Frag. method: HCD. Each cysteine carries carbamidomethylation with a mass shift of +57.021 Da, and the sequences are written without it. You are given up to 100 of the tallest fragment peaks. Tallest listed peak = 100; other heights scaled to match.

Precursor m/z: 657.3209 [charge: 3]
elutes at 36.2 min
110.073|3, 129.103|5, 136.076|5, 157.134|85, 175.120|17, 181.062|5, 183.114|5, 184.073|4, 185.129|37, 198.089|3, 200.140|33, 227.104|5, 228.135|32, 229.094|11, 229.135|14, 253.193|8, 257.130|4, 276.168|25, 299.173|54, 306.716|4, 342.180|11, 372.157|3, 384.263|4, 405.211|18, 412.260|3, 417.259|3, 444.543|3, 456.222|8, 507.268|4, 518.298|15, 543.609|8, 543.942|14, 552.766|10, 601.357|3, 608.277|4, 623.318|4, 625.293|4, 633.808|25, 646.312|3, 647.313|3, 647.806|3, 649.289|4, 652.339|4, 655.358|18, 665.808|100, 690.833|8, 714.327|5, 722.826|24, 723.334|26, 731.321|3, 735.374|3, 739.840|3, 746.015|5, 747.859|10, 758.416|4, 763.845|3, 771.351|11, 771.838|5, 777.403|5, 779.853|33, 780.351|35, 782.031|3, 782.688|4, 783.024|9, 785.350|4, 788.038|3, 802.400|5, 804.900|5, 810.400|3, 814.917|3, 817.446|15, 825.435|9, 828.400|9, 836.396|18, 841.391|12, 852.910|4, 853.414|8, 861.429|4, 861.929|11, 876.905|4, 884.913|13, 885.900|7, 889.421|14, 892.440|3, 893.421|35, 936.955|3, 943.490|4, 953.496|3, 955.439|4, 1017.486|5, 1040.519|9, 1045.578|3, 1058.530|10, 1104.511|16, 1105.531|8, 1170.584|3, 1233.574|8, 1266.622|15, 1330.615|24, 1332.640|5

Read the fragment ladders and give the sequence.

The precursor appears at m/z 657.3209 with charge 3+; its neutral mass is 1968.941 Da.

The y-ion series, read from the C-terminus, with a start of 19.018 (water plus a proton):
y1 175.120: +156.102 = R
y2 276.168: +101.048 = T
y3 405.211: +129.043 = E
y4 518.298: +113.087 = L/I
y5 655.358: +137.060 = H
y6 802.400: +147.042 = M(+15.99)
y7 889.421: +87.021 = S
y8 1017.486: +128.065 = Q
y9 1104.511: +87.025 = S
y11 1330.615: +226.104 = tentatively E + P, order unknown
Step from the last y ion to MH+: 639.33 = an unresolved gap

b series, read from the N-terminus, starting from a proton (1.007):
b2 185.129: +184.122 = tentatively A + L/I, order unknown
b3 299.173: +114.044 = N
b4 412.260: +113.087 = L/I

b 412.260 plus y 1330.615 differs from the neutral mass plus two protons by 228.08 = tentatively M + P, or N + N, order unknown

So far the sequence reads [184.122 Da]NL[228.08 Da][226.104 Da]SQSM(ox)HLETR, with masses in place of the unread parts. L = Leu or Ile.

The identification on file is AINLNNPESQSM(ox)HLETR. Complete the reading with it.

AI accounts for the 184.122 gap (calc. 184.121).
NN accounts for the 228.08 gap (calc. 228.086).
PE accounts for the 226.104 gap (calc. 226.095).
Its calculated mass is 1968.932 Da, and the precursor gives 1968.941.

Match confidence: 99%
Peak labels:
175.120: y1
276.168: y2
405.211: y3
518.298: y4
655.358: y5
802.400: y6
889.421: y7
1017.486: y8
1104.511: y9
552.766: y9++
1233.574: y10
1330.615: y11
665.808: y11++
722.826: y12++
779.853: y13++
836.396: y14++
893.421: y15++
185.129: b2
299.173: b3
412.260: b4
785.350: y6-NH3
1040.519: y9-CH4SO
608.277: y10-H2O++
1266.622: y11-CH4SO
633.808: y11-CH4SO++
690.833: y12-CH4SO++
714.327: y12-NH3++
747.859: y13-CH4SO++
771.351: y13-NH3++
884.913: y15-NH3++
623.318: b6-NH3
157.134: a2
384.263: a4
200.140: internal-IN-CO
227.104: internal-PE
228.135: internal-IN
229.094: internal-NN
342.180: internal-NLN
456.222: internal-NLNN
110.073: immonium H
723.334: y12++ M+1
780.351: y13++ M+1